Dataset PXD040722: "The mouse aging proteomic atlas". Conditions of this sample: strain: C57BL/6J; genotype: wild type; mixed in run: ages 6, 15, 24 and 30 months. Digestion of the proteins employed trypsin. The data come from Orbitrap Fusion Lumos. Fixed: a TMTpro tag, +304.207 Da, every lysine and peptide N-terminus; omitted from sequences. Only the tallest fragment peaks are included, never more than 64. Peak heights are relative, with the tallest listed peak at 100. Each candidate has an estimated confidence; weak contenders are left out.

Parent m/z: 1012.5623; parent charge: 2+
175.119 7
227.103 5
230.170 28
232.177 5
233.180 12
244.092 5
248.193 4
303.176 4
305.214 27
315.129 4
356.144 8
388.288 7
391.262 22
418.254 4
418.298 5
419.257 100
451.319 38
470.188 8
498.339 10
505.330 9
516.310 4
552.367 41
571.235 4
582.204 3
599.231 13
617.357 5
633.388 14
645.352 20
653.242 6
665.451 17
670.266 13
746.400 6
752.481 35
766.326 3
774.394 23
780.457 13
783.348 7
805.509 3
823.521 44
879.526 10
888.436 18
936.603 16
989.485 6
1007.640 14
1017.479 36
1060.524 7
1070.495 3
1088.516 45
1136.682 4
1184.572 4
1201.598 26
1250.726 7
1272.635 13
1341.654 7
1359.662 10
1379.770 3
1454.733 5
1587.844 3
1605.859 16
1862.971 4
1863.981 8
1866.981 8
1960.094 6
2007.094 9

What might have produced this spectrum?
NPEENEAIASITK (99%)

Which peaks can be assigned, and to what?
419.257 is b1 | 1088.516 is b7 | 823.521 is y5 | 552.367 is y2 | 451.319 is y1 | 1017.479 is b6 | 752.481 is y4 | 305.214 is intact tag | 1201.598 is b8 | 774.394 is b4 | 391.262 is a1 | 645.352 is b3 | 888.436 is b5 | 665.451 is y3 | 936.603 is y6 | 1605.859 is y12 | 1007.640 is y7 | 1272.635 is b9 | 599.231 is int. PEENE | 670.266 is int. PEENEA | 1359.662 is b10 | 356.144 is int. PEE | 470.188 is int. PEEN | 1060.524 is a7 | 1250.726 is y9 | 1341.654 is b10-H2O | 746.400 is y11-NH3++ | 989.485 is a6 | 617.357 is a3 | 244.092 is int. EN | 227.103 is int. PE | 1454.733 is b11-H2O | 516.310 is b2 | 315.129 is int. NEA | 1136.682 is y8 | 1184.572 is b8-NH3 | 805.509 is y5-H2O | 1379.770 is y10 | 1587.844 is y12-H2O

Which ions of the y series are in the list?
y1, y2, y3, y4, y5, y6, y7, y8, y9, y10 and y12.